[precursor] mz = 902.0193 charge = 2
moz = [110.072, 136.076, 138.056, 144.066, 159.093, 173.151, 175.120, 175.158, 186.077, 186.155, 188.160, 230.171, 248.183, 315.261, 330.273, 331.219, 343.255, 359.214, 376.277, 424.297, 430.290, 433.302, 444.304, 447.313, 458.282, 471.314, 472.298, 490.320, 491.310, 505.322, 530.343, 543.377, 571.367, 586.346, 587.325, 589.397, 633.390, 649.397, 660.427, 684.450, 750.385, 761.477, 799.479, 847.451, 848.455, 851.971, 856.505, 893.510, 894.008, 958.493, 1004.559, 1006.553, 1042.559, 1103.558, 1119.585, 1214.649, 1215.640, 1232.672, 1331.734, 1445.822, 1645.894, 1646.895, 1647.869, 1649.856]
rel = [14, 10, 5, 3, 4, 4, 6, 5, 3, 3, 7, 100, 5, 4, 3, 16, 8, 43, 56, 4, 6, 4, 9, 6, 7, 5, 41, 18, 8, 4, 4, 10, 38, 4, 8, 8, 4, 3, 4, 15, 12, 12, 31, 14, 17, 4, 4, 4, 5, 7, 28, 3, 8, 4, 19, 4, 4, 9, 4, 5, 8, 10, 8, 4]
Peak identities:
ion	m/z
cleaved tag	230.171
a1	331.219
b1	359.214
y1	376.277
a2	444.304
b2	472.298
y2	490.320
a3	543.377
b3	571.367
y4	660.427
b4	684.450
y5	761.477
b5	799.479
b6	856.505
precursor-NH3^2	893.510
precursor-NH3^2 isotope	894.008
y8	1004.559
b8	1042.559
y9	1119.585
b10	1214.649
y10-NH3	1215.640
y10	1232.672
y11	1331.734
What it could be:
1. [+229.1629]-ELVLN[+0.9840]GADTAVNK[+229.1629] (prob. 99%)
PTMs: a TMT 6/10/11-plex tag on the N-terminus, deamidation on N5 and a TMT 6/10/11-plex tag on K13 | Elemental formula: C73[13C]8H137N17[15N]2O26 | Theoretical neutral mass: 1802.0191 Da | Error: +2.7 ppm | Intensity explained: 65% | Backbone bonds with an ion: 11 of 12 | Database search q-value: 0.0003 | From protein: Probable E3 ubiquitin-protein ligase HERC4 (HERC4, Q5GLZ8) | Protein's organism: Homo sapiens | Neutral mass: 1802.024 Da

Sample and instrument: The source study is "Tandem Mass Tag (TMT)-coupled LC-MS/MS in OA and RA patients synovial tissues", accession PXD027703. Sample source (organism): Homo sapiens. Quantitative proteomics comparing synovial tissue from rheumatoid arthritis and osteoarthritis patients undergoing joint replacement. Patient samples were pooled into three groups per disease, TMT-labelled, combined into one multiplex and fractionated by high pH reversed phase; each run is one fraction of the mixed sample. Recorded for this sample: run type: fraction series; material: synovial tissue; mixed groups: rheumatoid arthritis pools and osteoarthritis pools; extract: high pH reversed-phase peptide fraction. Peptides were generated by digestion with trypsin. Instrument: Q Exactive, HCD.